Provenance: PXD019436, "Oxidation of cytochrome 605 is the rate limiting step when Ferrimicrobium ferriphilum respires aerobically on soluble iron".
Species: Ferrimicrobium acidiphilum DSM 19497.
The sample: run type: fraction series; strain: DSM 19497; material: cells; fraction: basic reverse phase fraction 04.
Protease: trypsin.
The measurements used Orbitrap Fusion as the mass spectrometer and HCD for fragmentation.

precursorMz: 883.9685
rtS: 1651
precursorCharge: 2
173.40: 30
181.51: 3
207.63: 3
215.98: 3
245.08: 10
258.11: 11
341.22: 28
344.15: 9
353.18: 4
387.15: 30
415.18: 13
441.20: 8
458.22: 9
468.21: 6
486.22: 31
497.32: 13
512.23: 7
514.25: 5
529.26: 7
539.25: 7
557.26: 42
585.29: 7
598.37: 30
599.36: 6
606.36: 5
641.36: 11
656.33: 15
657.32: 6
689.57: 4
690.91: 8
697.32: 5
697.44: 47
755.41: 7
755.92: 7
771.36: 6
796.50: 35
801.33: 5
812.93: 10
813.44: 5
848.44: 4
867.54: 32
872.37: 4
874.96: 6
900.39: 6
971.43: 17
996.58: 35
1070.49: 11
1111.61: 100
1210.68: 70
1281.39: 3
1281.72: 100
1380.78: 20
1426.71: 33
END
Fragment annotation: y(3) +PPK at 341.22, y(4) +R at 497.32, y(5) +T at 598.37, y(6) +V at 697.44, y(7) +V at 796.50, y(8) +A at 867.54, y(9) +E at 996.58, y(10) +D at 1111.61, y(11) +V at 1210.68, y(12) +A at 1281.72, y(12)++ at 641.36, y(13) +V at 1380.78, y(14)++ +E at 755.41, y(15)++ +D at 812.93, y(16)++ +A at 848.44, b(3) +AAD at 258.11, b(4) +E at 387.15, b(5) +V at 486.22, b(6) +A at 557.26, b(7) +V at 656.33, b(8) +D at 771.36, b(9) +E at 900.39, b(10) +A at 971.43, b(11) +V at 1070.49, b(14) +VTR at 1426.71, b(5)-H2O at 468.21, b(6)-H2O at 539.25, a(5) at 458.22, a(6) at 529.26, precursor-H2O++ at 874.96, internal-DE at 245.08, internal-DEV at 344.15, internal-ADEV at 415.18
First choice: AADEVAVDEAVVTRPPK - 0.99
Modifications: none; Formula: C76H127N21O27; Matched intensity: 86%; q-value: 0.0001; Protein's organism: Ferrimicrobium acidiphilum; Order not fixed by the main ion series: P15-K17